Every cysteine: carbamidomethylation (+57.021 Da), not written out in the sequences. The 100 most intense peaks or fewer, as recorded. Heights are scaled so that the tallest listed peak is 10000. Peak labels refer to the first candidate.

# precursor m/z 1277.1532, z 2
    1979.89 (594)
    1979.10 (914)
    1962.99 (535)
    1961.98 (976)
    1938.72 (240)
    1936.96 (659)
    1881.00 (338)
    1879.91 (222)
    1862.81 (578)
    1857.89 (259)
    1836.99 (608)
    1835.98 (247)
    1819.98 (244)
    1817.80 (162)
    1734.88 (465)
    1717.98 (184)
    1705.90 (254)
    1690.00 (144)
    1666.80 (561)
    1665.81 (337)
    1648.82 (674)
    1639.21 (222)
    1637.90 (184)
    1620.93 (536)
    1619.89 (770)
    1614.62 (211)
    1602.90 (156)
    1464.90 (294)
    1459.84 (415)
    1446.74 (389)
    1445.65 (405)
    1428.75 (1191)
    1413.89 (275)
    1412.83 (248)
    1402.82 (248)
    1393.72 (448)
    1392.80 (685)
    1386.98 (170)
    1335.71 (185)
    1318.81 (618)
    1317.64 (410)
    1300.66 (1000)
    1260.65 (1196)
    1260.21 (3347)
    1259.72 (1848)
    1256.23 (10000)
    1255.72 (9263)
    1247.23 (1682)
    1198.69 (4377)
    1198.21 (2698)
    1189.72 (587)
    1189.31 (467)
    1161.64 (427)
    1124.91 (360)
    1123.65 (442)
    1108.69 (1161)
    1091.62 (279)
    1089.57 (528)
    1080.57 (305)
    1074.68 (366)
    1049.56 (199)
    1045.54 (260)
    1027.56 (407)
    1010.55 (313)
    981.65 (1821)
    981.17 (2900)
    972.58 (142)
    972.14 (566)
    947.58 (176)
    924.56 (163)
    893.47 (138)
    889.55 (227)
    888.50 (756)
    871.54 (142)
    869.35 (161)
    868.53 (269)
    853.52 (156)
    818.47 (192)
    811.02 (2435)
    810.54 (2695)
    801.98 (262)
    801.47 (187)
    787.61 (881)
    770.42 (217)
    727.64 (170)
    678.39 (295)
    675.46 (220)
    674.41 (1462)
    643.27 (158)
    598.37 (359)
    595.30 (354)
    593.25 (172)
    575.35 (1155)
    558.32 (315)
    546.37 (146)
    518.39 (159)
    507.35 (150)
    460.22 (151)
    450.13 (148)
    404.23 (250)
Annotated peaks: y4 at 404.23, y5 +N at 518.39, y6 +G at 575.35, y7 +V at 674.41, y8 +I at 787.61, y9 +T at 888.50, y11 +GY at 1108.69, y14 +GVQ at 1392.80, y16 +RA at 1619.89, y16^2 at 810.54, y17 +D at 1734.88, y23^2 at 1198.21, b5 at 593.25, b10 at 1161.64, b12 +GV at 1317.64, b13 +Q at 1445.65, b15 +GY at 1665.81, b17 +TI at 1879.91, b18 +V at 1979.10, y6-17 at 558.32, y8-17 at 770.42, y11-17 at 1091.62, y13-17 at 1318.81, b4-18 at 460.22, b7-18 at 801.47, b12-17 at 1300.66, b13-17 at 1428.75, b15-17 at 1648.82, b18-17 at 1961.98, a6 at 678.39, y19^2 or b18-18^2 at 981.17, y7 13C at 675.46, y9 13C at 889.55, y14 13C at 1393.72, y16 13C at 1620.93, b18-17 13C at 1962.99
Peptide call: [Carbamyl]-DFATDLLDRAGVQGYTIVGNLSGK
Match probability: 80%
Neutral mass: 2552.292 Da

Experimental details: Sampled organism(s): Acidithiobacillus caldus. Conditions of this sample: material: planktonic cells. The sample was digested using trypsin. For these measurements the instrument was LTQ Orbitrap Elite. Fragments were measured at unit resolution, so match them within 0.5 m/z.